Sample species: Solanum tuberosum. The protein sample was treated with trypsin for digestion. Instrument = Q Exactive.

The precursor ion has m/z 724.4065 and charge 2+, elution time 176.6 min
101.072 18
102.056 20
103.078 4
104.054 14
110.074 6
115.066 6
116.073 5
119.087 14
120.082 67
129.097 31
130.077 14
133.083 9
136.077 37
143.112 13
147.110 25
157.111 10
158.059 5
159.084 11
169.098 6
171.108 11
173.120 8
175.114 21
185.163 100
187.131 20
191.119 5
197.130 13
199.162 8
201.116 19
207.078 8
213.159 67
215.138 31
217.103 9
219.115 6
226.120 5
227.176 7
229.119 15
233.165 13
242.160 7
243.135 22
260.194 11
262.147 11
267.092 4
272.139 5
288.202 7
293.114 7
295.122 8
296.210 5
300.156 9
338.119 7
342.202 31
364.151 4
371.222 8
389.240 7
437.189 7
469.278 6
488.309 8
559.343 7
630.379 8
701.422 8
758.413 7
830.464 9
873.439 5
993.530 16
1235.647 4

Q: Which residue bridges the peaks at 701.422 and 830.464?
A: Measured gap 129.042 versus residue mass 129.043: a match to glutamate (E).

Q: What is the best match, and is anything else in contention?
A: VIEIYEAAAVEIK
Probability: 99%

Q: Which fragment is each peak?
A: immonium E = 102.056 | immonium Y = 136.077 | a2+ = 185.163 | b2+ = 213.159 | y2+ = 260.194 | internal AVE = 300.156 | b3+ = 342.202 | internal YEA = 364.151 | y3-H2O+ = 371.222 | y3+ = 389.240 | y4+ = 488.309 | y5+ = 559.343 | y6+ = 630.379 | y7+ = 701.422 | y8+ = 830.464 | y9+ = 993.530 | y11+ = 1235.647

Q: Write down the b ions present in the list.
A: b2 and b3.

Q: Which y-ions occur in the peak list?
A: y2, y3, y4, y5, y6, y7, y8, y9 and y11.

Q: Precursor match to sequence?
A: The mass error is +1.0 ppm, as the calculated m/z is 724.4058.